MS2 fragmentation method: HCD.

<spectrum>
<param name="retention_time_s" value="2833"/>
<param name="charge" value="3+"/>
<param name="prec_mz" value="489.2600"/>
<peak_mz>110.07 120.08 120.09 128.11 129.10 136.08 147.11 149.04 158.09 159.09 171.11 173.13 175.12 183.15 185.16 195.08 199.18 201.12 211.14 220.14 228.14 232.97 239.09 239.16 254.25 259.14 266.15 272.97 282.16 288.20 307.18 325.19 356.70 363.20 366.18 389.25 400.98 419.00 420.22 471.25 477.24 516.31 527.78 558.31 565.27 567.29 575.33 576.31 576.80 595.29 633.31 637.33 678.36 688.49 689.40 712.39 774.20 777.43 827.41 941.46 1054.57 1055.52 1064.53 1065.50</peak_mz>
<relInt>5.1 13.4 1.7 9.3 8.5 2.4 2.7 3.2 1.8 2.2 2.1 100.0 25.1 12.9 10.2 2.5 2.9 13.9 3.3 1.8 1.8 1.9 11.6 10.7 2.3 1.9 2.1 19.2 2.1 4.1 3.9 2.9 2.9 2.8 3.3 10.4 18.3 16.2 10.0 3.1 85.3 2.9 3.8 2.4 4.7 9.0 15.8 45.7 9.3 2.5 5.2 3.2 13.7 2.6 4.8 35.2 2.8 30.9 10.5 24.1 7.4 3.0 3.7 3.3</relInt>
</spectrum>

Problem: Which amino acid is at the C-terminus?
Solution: R, that is, arginine.

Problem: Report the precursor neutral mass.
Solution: A neutral mass of 1464.758 Da follows from (m/z − 1.00728) × 3.

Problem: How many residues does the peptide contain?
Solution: It contains 12 residues.

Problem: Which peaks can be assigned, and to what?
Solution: 110.07 [imm. H]; 158.09 [y1-17]; 159.09 [imm. W]; 173.13 [a2]; 175.12 [y1]; 183.15 [internal PL-28]; 201.12 [b2]; 211.14 [internal PL]; 228.14 [internal IN]; 288.20 [y2]; 325.19 [internal INP]; 356.70 [y5^2]; 389.25 [y3]; 527.78 [y8^2]; 558.31 [y4-17]; 567.29 [y9-18^2]; 575.33 [y4]; 576.31 [y9^2]; 712.39 [y5]; 827.41 [y6]; 941.46 [y7]

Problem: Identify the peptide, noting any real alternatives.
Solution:
1. SINPLNDHWTLR	90%